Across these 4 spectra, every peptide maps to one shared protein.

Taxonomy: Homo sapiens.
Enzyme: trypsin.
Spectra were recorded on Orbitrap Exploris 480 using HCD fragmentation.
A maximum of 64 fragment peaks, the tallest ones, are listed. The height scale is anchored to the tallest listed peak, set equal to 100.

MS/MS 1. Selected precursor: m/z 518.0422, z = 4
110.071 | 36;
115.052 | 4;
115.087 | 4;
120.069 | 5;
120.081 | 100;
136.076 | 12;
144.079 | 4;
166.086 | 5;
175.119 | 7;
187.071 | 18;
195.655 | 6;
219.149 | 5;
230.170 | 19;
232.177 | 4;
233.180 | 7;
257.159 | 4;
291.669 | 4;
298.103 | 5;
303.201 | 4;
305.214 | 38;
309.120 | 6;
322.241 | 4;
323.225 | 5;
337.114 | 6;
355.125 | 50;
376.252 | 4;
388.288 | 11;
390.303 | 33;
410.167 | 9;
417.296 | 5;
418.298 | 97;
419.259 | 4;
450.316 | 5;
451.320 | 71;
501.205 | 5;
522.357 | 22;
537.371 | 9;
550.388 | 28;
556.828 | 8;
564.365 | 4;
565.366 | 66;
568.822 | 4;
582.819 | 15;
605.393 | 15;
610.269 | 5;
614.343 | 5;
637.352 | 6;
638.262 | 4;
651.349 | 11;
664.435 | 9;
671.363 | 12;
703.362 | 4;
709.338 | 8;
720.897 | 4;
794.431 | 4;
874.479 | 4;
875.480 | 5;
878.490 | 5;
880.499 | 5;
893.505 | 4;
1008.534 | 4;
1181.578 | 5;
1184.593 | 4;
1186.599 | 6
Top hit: [+304.2071]-IFVNDDRHVM[+15.9949]AK[+304.2071]
Estimated confidence: 99%
Matched peaks:
110.071 H immonium
120.081 F immonium
305.214 tag ion
390.303 a_1
418.298 b_1
451.320 y_1
501.205 int(NDDR)
522.357 y_2
537.371 a_2
565.366 b_2
582.819 b_7 2+
605.393 y_3-CH4SO
651.349 b_8 2+
664.435 b_3
671.363 y_9-CH4SO 2+
703.362 y_9 2+
893.505 b_5
1008.534 b_6

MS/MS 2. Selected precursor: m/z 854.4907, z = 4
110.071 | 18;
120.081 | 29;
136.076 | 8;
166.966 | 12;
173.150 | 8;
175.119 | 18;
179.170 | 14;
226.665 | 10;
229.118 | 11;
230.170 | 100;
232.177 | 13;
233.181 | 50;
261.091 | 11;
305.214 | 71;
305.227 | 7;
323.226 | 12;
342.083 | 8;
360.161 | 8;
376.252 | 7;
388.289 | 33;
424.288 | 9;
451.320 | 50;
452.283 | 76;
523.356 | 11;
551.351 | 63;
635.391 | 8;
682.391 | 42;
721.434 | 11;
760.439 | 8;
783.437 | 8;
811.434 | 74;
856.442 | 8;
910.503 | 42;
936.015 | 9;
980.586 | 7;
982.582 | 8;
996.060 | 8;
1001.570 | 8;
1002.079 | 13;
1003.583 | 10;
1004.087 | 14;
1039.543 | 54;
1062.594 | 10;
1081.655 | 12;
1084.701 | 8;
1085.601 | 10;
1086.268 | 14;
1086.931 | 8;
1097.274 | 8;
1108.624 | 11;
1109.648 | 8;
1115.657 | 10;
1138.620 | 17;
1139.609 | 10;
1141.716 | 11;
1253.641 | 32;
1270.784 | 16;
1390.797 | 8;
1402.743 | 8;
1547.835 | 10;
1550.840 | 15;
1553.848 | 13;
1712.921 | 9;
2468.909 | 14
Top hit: [+304.2071]-FVMEVEVDGQK[+304.2071]FQGAGSNK[+304.2071]K[+304.2071]
Estimated confidence: 99%
Matched peaks:
120.081 F immonium
229.118 int(EV)
261.091 int(ME)
305.214 tag ion
360.161 int(VME)
424.288 a_1
451.320 y_1
452.283 b_1
523.356 a_2
551.351 b_2
635.391 y_7 2+
682.391 b_3
721.434 y_12 3+
783.437 a_4
811.434 b_4
910.503 b_5
936.015 b_11 2+
980.586 y_10-NH3 2+
1039.543 b_6
1081.655 y_12 2+
1084.701 y_4
1138.620 b_7
1141.716 y_5
1253.641 b_8

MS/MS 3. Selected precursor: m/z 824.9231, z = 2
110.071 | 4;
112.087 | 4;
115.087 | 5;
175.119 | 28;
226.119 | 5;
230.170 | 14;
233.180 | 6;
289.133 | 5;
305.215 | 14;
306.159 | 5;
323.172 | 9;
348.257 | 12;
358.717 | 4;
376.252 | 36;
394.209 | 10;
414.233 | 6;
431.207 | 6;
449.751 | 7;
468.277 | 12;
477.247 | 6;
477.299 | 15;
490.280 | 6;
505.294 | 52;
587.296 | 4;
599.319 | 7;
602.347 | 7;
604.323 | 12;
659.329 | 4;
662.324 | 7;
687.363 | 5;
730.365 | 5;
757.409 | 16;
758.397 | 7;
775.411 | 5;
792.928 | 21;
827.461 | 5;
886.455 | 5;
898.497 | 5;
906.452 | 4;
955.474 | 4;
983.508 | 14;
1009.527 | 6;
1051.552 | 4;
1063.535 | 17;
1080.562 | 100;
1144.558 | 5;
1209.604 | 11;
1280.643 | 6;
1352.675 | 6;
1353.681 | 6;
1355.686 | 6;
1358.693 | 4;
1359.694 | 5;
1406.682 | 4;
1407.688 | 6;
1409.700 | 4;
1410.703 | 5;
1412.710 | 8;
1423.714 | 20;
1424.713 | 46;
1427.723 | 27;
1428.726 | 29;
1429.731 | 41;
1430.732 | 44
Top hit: [+304.2071]-AEPPQAM[+15.9949]NALMR
Estimated confidence: 99%
Matched peaks:
112.087 R-NH3 immonium
175.119 y_1
289.133 y_2-NH3
305.215 tag ion
306.159 y_2
323.172 int(PPQ)
348.257 a_1
376.252 b_1
394.209 int(PPQA)
477.299 a_2
490.280 y_4
505.294 b_2
587.296 y_5-NH3
602.347 b_3
604.323 y_5
687.363 y_6-CH4SO
758.397 y_7-CH4SO
792.928 prec-CH4SO 2+
827.461 b_5
886.455 y_8-CH4SO
898.497 b_6
983.508 y_9-CH4SO
1080.562 y_10-CH4SO
1144.558 y_10
1209.604 y_11-CH4SO

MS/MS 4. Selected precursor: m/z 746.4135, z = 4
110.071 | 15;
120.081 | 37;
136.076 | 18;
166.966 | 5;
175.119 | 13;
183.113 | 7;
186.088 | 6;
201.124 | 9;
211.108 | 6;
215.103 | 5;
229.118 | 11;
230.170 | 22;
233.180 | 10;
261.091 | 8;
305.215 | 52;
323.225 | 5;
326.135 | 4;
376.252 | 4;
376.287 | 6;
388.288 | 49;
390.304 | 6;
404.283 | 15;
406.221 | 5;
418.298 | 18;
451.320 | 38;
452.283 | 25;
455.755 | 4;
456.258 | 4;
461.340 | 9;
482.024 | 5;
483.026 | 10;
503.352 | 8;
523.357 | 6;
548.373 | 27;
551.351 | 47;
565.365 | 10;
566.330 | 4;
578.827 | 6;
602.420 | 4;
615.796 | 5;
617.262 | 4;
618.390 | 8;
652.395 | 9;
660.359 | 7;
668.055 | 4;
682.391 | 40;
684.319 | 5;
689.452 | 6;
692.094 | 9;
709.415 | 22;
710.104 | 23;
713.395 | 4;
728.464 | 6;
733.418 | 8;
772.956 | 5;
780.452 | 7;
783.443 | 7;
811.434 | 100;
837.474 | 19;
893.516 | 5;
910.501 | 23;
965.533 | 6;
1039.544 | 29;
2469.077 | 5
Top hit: [+304.2071]-FVMEVEVDGQK[+304.2071]FQGAGSNK[+304.2071]
Estimated confidence: 99%
Matched peaks:
120.081 F immonium
186.088 int(GQ)
201.124 int(EV-CO)
211.108 int(EV-H2O)
215.103 int(VD)
229.118 int(EV)
261.091 int(ME)
305.215 tag ion
451.320 y_1
452.283 b_1
523.357 a_2
551.351 b_2
565.365 y_2
618.390 int(GQK[+304.2071])
652.395 y_3
682.391 b_3
709.415 y_4
733.418 int(DGQK[+304.2071])
772.956 y_9 2+
780.452 y_5
783.443 a_4
811.434 b_4
837.474 y_6
910.501 b_5
965.533 y_7
1039.544 b_6

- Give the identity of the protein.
  Interleukin enhancer-binding factor 3 (ILF3, Q12906).

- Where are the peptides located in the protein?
  IFVNDDRHVMAK (6-17), AEPPQAMNALMR (397-408), FVMEVEVDGQKFQGAGSNK (555-573), FVMEVEVDGQKFQGAGSNKK (555-574).

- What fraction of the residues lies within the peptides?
  Coverage = 44/894 residues = 5%.